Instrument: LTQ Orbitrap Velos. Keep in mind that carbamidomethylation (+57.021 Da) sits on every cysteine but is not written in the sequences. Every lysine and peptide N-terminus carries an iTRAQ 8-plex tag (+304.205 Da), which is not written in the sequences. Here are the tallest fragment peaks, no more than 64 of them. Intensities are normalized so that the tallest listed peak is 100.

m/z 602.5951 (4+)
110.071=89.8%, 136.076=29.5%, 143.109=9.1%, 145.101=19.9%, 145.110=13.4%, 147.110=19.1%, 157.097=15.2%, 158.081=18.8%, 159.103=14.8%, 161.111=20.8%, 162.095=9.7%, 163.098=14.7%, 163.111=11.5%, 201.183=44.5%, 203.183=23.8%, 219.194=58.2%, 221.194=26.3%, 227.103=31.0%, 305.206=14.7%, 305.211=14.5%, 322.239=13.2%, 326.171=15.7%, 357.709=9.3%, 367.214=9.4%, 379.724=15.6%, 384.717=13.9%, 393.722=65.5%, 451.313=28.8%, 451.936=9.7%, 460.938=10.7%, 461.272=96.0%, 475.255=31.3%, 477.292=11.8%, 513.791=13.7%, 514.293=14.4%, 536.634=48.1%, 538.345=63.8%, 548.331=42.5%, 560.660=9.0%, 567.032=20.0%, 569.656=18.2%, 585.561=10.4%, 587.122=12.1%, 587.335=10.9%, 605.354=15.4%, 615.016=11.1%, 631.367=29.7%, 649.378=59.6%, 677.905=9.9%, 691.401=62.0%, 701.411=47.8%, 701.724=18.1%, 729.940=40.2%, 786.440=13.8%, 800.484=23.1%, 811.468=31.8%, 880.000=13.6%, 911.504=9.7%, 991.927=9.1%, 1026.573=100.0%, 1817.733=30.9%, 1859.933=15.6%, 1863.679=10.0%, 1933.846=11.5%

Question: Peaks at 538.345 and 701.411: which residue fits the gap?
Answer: Subtraction gives 163.066, which matches the residue mass of tyrosine (Y) (163.063).

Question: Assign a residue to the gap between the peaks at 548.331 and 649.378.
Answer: The residue matching the gap of 101.047 is threonine (T), residue mass 101.048.

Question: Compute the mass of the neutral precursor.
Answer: Taking the proton mass 1.00728 off the m/z and then multiplying by 4 gives 2406.351 Da.

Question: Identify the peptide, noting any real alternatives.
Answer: {"TAATHYKPEVYSK": "confident"}

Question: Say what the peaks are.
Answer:
110.07: imm H
136.08: imm Y
227.10: internal PE
305.21: tag ion
326.17: internal PEV
384.72: b5-H2O^2
393.72: b5^2
451.31: y1
461.27: b7^3
475.26: b6^2
477.29: b2
513.79: y6^2
514.29: y6^2 iso1
536.63: b9^3
538.35: y2
548.33: b3
569.66: b10^3
631.37: b4-H2O
649.38: b4
691.40: b7^2
701.41: y3
729.94: y7^2
786.44: b5
800.48: y4
811.47: y8^2
880.00: y9^2
911.50: y5-H2O
1026.57: y6

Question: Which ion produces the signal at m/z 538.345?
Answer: The peak at m/z 538.345 is y2: the last 2 residues (SK), charge 1+.

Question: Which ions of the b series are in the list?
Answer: b2, b3, b4, b5, b6, b7, b9 and b10.

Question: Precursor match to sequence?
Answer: Calculated m/z 602.5992 implies an error of -6.7 ppm.